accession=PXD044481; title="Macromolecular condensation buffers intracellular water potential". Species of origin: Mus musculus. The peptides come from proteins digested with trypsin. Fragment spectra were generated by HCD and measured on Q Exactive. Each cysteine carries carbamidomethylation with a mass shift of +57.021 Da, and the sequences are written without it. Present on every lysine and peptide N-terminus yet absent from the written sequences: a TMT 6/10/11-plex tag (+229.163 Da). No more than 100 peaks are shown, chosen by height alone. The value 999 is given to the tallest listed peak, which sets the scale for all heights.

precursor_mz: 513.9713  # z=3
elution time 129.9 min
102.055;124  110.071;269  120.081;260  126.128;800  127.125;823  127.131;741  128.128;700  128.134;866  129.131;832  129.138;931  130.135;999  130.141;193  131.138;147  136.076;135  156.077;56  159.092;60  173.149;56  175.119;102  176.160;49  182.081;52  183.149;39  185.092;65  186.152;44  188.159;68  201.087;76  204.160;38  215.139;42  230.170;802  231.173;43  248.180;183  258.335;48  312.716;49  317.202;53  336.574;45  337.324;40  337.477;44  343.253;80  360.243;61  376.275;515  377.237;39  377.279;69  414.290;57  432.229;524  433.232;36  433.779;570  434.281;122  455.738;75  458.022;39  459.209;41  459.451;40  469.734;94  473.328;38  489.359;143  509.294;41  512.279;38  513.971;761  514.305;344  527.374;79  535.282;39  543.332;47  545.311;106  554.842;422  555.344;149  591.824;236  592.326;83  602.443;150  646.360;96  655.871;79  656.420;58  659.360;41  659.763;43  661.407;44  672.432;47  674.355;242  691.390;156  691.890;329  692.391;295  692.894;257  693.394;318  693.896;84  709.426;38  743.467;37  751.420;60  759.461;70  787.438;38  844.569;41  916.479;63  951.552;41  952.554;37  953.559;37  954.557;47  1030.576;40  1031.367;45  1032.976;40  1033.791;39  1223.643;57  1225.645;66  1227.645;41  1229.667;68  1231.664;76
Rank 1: SDLEIELLK, carrying a sodium ion in place of a proton (+21.982 Da) at an undetermined site
Match confidence: high, 90%
Other candidates: none
From protein: Protein FAM107B (Fam107b, Q3TGF2)
Peak annotations: 376.28 y1, 489.36 y2, 602.44 y3, 377.24 y4²⁺, 433.78 y5²⁺, 554.84 y7²⁺, 317.20 b1, 432.23 b2, 545.31 b3, 674.36 b4, 787.44 b5, 646.36 a4, 513.97 precursor³⁺, 102.06 E immonium, 230.17 whole tag, 126.13 reporter, 127.13 reporter, 127.13 reporter, 128.13 reporter, 128.13 reporter, 129.13 reporter, 129.14 reporter, 130.14 reporter, 130.14 reporter, 131.14 reporter, 231.17 whole tag+i, 377.28 y1+i, 433.23 b2+i, 434.28 y5²⁺+i, 514.31 precursor³⁺+i, 555.34 y7²⁺+i